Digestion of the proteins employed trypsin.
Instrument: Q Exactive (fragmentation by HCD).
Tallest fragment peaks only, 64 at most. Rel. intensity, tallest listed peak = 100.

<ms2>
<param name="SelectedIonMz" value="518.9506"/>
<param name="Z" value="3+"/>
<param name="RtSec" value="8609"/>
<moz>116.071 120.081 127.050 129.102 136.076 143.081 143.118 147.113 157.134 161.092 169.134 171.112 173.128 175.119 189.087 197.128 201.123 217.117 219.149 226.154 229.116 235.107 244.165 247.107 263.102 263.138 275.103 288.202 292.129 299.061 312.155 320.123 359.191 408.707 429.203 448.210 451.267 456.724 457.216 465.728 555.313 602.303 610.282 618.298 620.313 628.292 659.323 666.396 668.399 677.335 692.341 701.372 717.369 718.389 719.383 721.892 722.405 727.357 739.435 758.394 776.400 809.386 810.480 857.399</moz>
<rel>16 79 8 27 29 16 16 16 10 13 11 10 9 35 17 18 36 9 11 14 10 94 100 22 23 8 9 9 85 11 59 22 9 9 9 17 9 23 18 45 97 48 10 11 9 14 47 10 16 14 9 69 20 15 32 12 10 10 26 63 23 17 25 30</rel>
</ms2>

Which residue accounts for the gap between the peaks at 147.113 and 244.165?
The residue matching the gap of 97.052 is proline (P), residue mass 97.053.

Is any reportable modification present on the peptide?
No modification to report.

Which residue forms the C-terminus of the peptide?
Lysine [K].

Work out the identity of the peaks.
147.113,y1 +K
244.165,y2 +P
359.191,y3 +D
555.313,y5 +PV
668.399,y6 +L
739.435,y7 +A
189.087,b2 +ST
129.102,y1-H2O
226.154,y2-H2O
722.405,y7-NH3
628.292,b7-H2O
727.357,b8-H2O
161.092,a2
312.155,internal PVD

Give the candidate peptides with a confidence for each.
STGADLTVAALPVDPK
P(correct): 99%

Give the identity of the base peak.
m/z: 244.165 | Ion: y2 | Description: the last 2 residues (PK), charge 1+

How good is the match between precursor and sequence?
m/z calculated: 518.9506. Resulting error: -0.1 ppm.

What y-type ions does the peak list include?
y1, y2, y3, y5, y6 and y7.